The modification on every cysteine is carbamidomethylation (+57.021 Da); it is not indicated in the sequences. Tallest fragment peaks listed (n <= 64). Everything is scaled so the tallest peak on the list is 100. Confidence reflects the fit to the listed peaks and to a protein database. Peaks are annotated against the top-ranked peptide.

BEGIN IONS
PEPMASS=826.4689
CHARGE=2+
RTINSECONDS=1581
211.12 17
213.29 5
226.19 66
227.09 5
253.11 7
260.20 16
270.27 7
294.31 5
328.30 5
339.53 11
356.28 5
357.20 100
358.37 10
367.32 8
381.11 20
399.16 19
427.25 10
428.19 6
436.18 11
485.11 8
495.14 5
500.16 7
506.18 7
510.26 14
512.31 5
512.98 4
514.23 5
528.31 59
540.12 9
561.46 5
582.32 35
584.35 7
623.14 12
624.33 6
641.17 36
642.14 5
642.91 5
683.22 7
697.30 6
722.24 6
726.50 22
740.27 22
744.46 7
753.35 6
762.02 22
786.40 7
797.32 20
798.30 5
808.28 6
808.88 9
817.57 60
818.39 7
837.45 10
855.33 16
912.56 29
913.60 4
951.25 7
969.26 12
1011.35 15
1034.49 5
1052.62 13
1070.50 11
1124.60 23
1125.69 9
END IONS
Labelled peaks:
y2: 260.20
y3: 357.20
y3 iso1: 358.37
b3-H2O: 381.11
b3: 399.16
y4 or b8^2: 485.11
a4: 500.16
b4-H2O: 510.26
b4: 528.31
y5: 582.32
b5-H2O: 623.14
b5: 641.17
b5 iso1: 642.14
y6: 683.22
b6-H2O: 722.24
y12^2: 726.50
b6: 740.27
y13^2: 762.02
y7: 797.32
y7 iso1: 798.30
parent-H2O^2: 817.57
b7-H2O: 837.45
b7: 855.33
y8: 912.56
y8 iso1: 913.60
b8: 969.26
y9: 1011.35
b9: 1070.50
y10: 1124.60
y10 iso1: 1125.69
What it could be:
  EAK(+70.04)ELVDNTPKPLK (confidence 0.65)

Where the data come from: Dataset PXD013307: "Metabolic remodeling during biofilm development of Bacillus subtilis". The specimen is from Bacillus subtilis subsp. subtilis NCIB 3610 = ATCC 6051 = DSM 10. The protease here was trypsin. Tandem mass spectra were obtained by HCD. MS2 resolution: low (0.5 m/z tolerance).